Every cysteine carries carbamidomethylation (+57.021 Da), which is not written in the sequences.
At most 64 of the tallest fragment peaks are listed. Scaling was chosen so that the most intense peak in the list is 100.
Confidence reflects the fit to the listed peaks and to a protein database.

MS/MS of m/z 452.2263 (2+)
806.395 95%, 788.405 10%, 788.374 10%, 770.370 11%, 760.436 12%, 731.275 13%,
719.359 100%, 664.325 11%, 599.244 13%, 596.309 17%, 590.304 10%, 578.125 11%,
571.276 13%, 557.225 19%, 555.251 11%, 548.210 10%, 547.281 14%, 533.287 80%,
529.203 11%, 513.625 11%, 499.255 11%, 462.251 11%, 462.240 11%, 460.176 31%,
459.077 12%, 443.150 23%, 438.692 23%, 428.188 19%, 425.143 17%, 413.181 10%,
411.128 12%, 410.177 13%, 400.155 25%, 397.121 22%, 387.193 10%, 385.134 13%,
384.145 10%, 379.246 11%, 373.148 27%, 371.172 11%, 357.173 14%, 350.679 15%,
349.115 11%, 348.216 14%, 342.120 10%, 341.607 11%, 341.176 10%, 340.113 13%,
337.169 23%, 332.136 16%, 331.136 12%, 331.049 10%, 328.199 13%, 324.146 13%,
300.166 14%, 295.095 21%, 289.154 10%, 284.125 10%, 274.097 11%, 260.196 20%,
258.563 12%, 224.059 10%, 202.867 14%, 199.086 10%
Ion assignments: {"260.196": "y2", "533.287": "y5", "719.359": "y6", "806.395": "y7", "371.172": "b3", "428.188": "b4", "557.225": "b5", "788.405": "y7-18", "410.177": "b4-18", "331.136": "SWG internal", "373.148": "WGE internal", "460.176": "SWGE internal"}
Rank 1: PSWGESLK
Assignment confidence: 99%
Elemental formula: C41H62N10O13 | Precursor mass error: -13.0 ppm | Explained intensity: 39% | Bonds covered: 6 of 7 | Neutral mass: 902.438 Da

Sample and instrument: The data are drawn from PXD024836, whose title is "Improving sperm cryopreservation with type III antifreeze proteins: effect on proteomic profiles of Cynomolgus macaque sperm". Conditions of this sample: organism: Macaca fascicularis; material: sperm. The protease here was trypsin. These spectra were measured on timsTOF Pro.